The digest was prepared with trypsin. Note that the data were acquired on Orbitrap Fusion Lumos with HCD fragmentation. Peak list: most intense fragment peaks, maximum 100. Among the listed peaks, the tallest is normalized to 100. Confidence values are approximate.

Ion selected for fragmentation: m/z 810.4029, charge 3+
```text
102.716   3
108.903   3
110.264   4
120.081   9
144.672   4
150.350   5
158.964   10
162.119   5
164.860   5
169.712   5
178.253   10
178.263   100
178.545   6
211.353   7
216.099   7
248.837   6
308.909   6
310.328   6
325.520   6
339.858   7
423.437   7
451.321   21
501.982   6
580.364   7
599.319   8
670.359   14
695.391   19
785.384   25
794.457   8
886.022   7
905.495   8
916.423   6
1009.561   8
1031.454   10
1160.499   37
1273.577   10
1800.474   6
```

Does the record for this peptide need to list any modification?
Yes. Modification list: a TMTpro tag on the N-terminus and a TMTpro tag on K15.

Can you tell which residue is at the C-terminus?
Lysine (K)

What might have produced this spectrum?
(+304.21)-YMADMDELFSQVDEK(+304.21) (99%)

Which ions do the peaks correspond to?
451.321 [y1] | 580.364 [y2] | 695.391 [y3] | 794.457 [y4] | 1009.561 [y6] | 599.319 [b2] | 670.359 [b3] | 785.384 [b4] | 916.423 [b5] | 1031.454 [b6] | 1160.499 [b7] | 1273.577 [b8] | 905.495 [y5-NH3] | 216.099 [int(SQ)] | 120.081 [F immonium]

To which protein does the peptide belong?
E3 ubiquitin-protein ligase CHIP (Stub1, Q9WUD1), residues 208 to 222.

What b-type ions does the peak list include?
b2, b3, b4, b5, b6, b7 and b8.

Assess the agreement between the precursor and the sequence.
A theoretical m/z of 810.4002 puts the error at +3.3 ppm.